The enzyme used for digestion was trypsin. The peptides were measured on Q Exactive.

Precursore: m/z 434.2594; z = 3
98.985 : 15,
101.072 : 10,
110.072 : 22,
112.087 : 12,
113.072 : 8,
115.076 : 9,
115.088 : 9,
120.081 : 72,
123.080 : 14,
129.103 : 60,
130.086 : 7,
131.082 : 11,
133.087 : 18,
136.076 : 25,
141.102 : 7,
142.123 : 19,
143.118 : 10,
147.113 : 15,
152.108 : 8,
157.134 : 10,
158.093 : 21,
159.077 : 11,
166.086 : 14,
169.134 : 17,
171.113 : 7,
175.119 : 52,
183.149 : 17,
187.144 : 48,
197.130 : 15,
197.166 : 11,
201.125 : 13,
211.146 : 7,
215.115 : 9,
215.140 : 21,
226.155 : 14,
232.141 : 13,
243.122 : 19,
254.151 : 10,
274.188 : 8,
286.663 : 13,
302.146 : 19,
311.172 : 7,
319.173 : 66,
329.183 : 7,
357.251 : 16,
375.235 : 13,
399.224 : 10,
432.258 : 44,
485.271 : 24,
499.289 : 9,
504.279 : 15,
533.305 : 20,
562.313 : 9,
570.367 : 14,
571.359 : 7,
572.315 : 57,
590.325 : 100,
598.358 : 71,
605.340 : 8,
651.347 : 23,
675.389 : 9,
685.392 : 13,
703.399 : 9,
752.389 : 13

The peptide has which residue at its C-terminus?
R (arginine).

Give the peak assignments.
175.119 [y1], 232.141 [y2], 319.173 [y3], 432.258 [y4], 533.305 [y5], 590.325 [y6], 329.183 [b3], 485.271 [b5], 598.358 [b6], 158.093 [y1-NH3], 215.115 [y2-NH3], 302.146 [y3-NH3], 572.315 [y6-H2O], 286.663 [y6-H2O²⁺], 311.172 [b3-H2O], 570.367 [a6], 131.082 [internal GT-CO], 143.118 [internal GL-CO], 159.077 [internal GT], 171.113 [internal GL], 187.144 [internal TL-CO], 197.130 [internal TL-H2O], 201.125 [internal LS], 215.140 [internal TL], 399.224 [internal EVGL], 112.087 [Imm-R-NH3]

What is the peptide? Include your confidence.
* KAEVGLIGTLSGR (confident)